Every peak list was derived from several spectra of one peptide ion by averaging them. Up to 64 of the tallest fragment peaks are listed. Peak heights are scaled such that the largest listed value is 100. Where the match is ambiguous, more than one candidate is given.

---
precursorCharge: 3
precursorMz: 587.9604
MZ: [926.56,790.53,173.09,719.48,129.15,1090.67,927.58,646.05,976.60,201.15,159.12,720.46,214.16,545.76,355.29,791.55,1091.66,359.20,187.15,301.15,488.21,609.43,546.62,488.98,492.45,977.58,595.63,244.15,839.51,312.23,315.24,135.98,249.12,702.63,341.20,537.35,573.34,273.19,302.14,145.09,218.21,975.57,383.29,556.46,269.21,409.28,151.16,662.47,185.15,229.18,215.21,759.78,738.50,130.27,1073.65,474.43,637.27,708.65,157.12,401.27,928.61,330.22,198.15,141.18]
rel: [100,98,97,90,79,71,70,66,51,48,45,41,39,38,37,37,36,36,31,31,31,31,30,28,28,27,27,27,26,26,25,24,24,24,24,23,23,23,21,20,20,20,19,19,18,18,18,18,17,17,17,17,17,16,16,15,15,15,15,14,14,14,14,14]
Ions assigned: y(2) +AK 218.21; y(3) +H 355.29; y(4) +H 492.45; y(6) +GL 662.47; y(7) +G 719.48; y(8) +A 790.53; y(9) +W 976.60; y(10) +N 1090.67; y(10)^2 545.76; y(11)^2 +V 595.63; y(12)^2 +T 646.05; y(13)^2 +I 702.63; b(2) +GD 173.09; b(3) +A 244.15; b(4) +D 359.20; b(6) +IT 573.34; y(1)-H2O 129.15; y(4)-H2O 474.43; y(10)-NH3 1073.65; b(4)-H2O 341.20; a(2) 145.09; imm(W) 159.12; y(7) iso1 720.46; y(8) iso1 791.55; y(9) iso1 977.58; y(10) iso1 1091.66
Candidate peptides: {"GDADITVNWAGGLHHAK": "99%"}
Formula: C77H116N24O24; Bond coverage: 13 of 16

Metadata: The sample originates from Zea mays. Fragmentation method: HCD. Fragment m/z values are accurate only to about 0.5.